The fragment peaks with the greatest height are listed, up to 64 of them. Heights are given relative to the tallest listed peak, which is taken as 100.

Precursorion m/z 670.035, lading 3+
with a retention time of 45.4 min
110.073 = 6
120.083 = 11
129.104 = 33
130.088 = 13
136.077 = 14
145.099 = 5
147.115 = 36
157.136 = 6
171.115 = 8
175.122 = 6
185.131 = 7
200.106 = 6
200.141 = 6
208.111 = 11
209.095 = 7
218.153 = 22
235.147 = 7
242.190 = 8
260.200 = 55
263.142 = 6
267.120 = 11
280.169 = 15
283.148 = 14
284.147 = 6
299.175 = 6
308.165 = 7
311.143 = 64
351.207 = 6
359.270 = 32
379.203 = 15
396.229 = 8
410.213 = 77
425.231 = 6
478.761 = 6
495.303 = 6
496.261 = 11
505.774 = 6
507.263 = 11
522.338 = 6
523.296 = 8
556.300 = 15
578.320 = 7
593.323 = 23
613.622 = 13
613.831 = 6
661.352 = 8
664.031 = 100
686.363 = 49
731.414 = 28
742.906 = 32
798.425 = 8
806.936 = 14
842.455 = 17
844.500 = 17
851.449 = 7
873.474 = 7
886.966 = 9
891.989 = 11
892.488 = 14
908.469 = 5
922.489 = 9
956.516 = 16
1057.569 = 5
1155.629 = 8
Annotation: prec-H2O+++ (664.031); y(13)++ (686.363); y(1) (147.115); y(1)-H2O (129.104); y(14)++ (742.906); y(12)++ (593.323); y(2) (218.153); y(16)++ (842.455); y(11)-NH3++ (556.300); b(4)-NH3 (379.203); y(15)++ (806.936); y(17)++ isotope (892.488); y(1)-NH3 (130.088); b(5)-NH3 (507.263); b(2)-H2O (208.111); y(17)++ (891.989); b(18)-H2O++ (922.489); b(17)-H2O++ (886.966); internal-VA (171.115); y(15)-NH3++ (798.425); b(4) (396.229); b(3)-NH3 (308.165); b(16)-H2O++ (851.449); b(2)-NH3 (209.095); internal-IA (185.131); internal-VAQ (299.175); internal-IA-CO (157.136); internal-AQ (200.106); y(2)-H2O (200.141); y(3)++ (145.099)
Candidate sequences:
- QPVAQIWGSRPEEIAGAAK 0.99
Modifications: none
Elemental formula: C89H142N26O27
Bonds covered: 9 of 18
Precursor neutral mass: 2007.083 Da

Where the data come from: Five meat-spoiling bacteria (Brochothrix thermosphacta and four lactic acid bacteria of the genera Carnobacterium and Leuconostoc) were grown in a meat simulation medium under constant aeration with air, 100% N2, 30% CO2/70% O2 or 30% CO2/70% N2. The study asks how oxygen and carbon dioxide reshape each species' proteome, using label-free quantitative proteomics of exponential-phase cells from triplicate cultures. Sample conditions: material: bacterial cells; medium: meat simulation medium; time: exponential growth phase. The peptides result from digestion with trypsin. Fragmentation was carried out by HCD, with Q Exactive HF-X as the instrument.